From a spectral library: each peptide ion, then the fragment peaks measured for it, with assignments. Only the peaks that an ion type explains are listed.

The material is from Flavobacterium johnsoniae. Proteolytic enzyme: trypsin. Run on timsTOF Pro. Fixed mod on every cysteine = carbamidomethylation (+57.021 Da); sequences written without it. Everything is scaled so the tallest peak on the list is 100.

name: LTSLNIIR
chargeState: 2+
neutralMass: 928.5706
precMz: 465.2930
m_z: [715.446,816.492,515.332,628.414,798.487,512.267,288.201,349.224,397.251,698.424]
height: [100,54,20,13,5,3,3,3,3,2]
label: ["y6","y7","y4","y5","y7-H2O","b5-NH3","y2","y6-H2O^2","b4-H2O","y6-NH3"]
Probability: 0.99

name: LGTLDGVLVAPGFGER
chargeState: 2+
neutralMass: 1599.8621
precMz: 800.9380
m_z: [733.364,832.430,662.329,1600.877,945.516,628.367,656.360,1101.612,769.442,1216.638,361.180,868.521,1044.581,500.271,850.497,539.283,638.345,792.427,272.160,921.526,600.313,367.235,557.287,706.886,385.208]
height: [100,75,73,61,60,28,27,22,21,21,20,18,18,18,16,13,13,11,10,7,6,5,5,5,5]
label: ["y7","y8","y6","prec","y9","a7","b7","y11","b8","y12","y3","b9","y10","b5","b9-H2O","b6-H2O","b7-H2O","prec-NH3^2","b3","b10-H2O","y12-NH3^2","b4-H2O","b6","y14-H2O^2","int(LDGV)"]
Probability: 0.99

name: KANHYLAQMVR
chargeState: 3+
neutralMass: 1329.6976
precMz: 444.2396
m_z: [717.406,604.322,533.283,451.239,880.475,528.256,614.315,415.173,257.157,405.231,323.145,434.216,863.435,700.379,586.309]
height: [100,93,67,40,22,17,15,13,13,12,11,8,8,7,6]
label: ["y6","y5","y4","b4","y7","int(NHYL)","b5","int(NHY)","y2-NH3","y3","int(ANH)","b4-NH3","y7-NH3","y6-NH3","a5"]
Probability: 0.99

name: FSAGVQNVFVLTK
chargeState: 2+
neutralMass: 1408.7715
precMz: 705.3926
m_z: [948.555,820.494,1104.641,1175.677,1409.778,460.311,361.248,607.381,462.234,434.237,363.169,632.355,288.132,524.314,631.857,572.284,930.536,785.399,444.228,931.517,697.393,803.396,1263.710,441.246,696.886,1262.712,950.466,315.167,248.157,335.173,687.307,590.291,228.135,579.343]
height: [100,67,57,48,45,44,36,31,23,22,20,20,17,17,13,11,11,10,10,10,10,9,8,8,8,7,7,7,6,6,6,6,5,5]
label: ["y8","y7","y10","y11","prec","y4","y3","y5","b5","a5","b4","y12^2 isotope","b3-H2O","y9^2","y12^2","b6-H2O","y8-H2O","b8-H2O","b5-H2O","y8-NH3","prec-NH3^2 isotope","b8","y12 isotope","int(VQNV)","prec-NH3^2","y12","b9","int(SAGV)","y2","a4","b7-NH3","b6","int(VQ)","y11-H2O^2"]
Probability: 0.99

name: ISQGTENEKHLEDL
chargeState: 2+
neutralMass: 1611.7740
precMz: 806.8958
m_z: [1612.785,1499.700,683.829,741.853,997.488,626.319,706.842,741.354,608.305,732.346,311.174,1237.597,842.343,642.806,1126.558,797.884,675.329,883.451,841.364,754.412]
height: [100,9,8,8,5,4,3,3,2,2,2,2,2,2,2,2,1,1,1,1]
label: ["prec","y13","b12^2","y13-NH3^2","y8","y5","y12^2","b13^2","y5-H2O","b13-H2O^2","b3-H2O","b11","b8-NH3","y11^2","y9","prec-H2O^2","b12-NH3^2","y7","b8-H2O","y6"]
Probability: 0.99

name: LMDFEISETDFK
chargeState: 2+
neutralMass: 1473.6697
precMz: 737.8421
m_z: [726.329,360.158,968.461,636.269,639.293,839.417,263.103,479.236,510.257,523.184,1230.552,1115.525,277.120,217.135,729.337,1361.613,489.218,708.330,731.348,507.219]
height: [100,53,42,38,33,29,23,18,16,16,14,14,13,9,7,6,6,6,6,5]
label: ["y6","b3","y8","b5","y5","y7","int(DF)","a4","y4","int(MDFE)","y10","y9","int(FE)","a2","prec-NH3^2","y11","b4-H2O","y6-H2O","b6-H2O","b4"]
Probability: 0.99